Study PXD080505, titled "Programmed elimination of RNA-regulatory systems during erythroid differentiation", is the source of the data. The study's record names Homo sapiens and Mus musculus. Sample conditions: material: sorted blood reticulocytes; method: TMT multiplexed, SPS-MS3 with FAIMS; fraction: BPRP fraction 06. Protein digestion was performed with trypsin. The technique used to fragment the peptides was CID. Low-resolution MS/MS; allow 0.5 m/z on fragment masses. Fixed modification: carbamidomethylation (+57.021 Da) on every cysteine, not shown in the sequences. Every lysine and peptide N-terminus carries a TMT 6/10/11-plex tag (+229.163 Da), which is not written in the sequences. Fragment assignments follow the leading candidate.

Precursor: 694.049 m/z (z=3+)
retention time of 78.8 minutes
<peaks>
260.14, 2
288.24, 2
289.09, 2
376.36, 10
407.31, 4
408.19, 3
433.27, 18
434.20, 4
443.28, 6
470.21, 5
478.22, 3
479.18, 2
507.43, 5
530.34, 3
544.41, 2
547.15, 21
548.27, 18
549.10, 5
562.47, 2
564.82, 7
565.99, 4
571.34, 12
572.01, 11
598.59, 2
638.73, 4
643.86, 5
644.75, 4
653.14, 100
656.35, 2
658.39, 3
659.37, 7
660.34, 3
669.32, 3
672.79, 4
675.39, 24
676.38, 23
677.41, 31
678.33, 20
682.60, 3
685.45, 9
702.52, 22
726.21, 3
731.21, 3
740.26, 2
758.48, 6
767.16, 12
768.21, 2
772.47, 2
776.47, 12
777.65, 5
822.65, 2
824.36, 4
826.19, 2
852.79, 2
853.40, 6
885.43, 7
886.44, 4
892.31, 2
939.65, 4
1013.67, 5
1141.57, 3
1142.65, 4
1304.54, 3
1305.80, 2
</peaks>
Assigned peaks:
b9++: 653.14
y4: 677.41
b10++: 702.52
y2: 433.27
b8++: 571.34
y5: 776.47
b11++: 767.16
y1: 376.36
y4-H2O: 659.37
b6: 885.43
y5 isotope: 777.65
b7: 1013.67
b7++: 507.43
y2 isotope: 434.20
b6 isotope: 886.44
y6: 939.65
b8: 1141.57
b4: 658.39
y3-H2O: 530.34
b5: 772.47
Rank 1: TLVDNIQQYVEDGK (99%)
Modified residues: only the fixed ones | Bonds covered: 10 of 13 | Organism: Mus musculus